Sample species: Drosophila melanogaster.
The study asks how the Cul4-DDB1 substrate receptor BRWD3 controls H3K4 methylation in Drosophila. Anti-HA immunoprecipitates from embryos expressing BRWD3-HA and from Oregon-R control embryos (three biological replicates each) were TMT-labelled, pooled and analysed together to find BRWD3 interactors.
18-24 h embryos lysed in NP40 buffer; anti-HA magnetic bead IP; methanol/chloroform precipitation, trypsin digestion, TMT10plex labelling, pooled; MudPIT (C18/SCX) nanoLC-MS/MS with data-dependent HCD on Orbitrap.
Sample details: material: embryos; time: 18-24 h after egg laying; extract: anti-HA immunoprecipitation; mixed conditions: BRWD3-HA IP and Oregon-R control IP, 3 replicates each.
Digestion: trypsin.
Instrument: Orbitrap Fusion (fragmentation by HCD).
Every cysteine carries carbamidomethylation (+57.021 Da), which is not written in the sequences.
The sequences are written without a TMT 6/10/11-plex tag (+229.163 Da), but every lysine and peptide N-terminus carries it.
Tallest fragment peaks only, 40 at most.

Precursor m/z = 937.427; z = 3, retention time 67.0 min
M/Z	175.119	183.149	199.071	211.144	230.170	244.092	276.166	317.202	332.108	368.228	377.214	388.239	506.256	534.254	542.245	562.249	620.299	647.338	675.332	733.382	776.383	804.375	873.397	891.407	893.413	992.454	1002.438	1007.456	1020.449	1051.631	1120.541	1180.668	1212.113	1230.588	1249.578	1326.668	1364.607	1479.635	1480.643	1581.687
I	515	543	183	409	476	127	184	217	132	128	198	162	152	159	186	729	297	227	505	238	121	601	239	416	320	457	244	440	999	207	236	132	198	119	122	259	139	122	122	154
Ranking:
* DGCIESEPLTDDELNCLNETTR (confidence 99%)
Modifications: only the fixed ones
Chemical formula: C110[13C]4H185N30[15N]O47S2
Calculated mass: 2809.2585 Da
Matched intensity: 88%
Backbone bonds with an ion: 18 of 21
Order not fixed by the main ion series: D1-C3, P8-L9
Interpreted peaks: 175.119 = y1 | 183.149 = int. PL-CO | 211.144 = int. PL | 230.170 = tag ion | 244.092 = int. NE | 276.166 = y2 | 317.202 = a1 | 332.108 = int. TDD | 377.214 = y3 | 506.256 = y4 | 534.254 = a3 | 542.245 = int. PLTDD | 562.249 = b3 | 620.299 = y5 | 647.338 = a4 | 675.332 = b4 | 733.382 = y6 | 776.383 = a5 | 804.375 = b5 | 873.397 = b6-H2O | 891.407 = b6 | 893.413 = y7 | 992.454 = a7 | 1002.438 = b7-H2O | 1007.456 = y8 | 1020.449 = b7 | 1120.541 = y9 | 1230.588 = b9 | 1249.578 = y10 | 1364.607 = y11 | 1479.635 = y12 | 1480.643 = y12 13C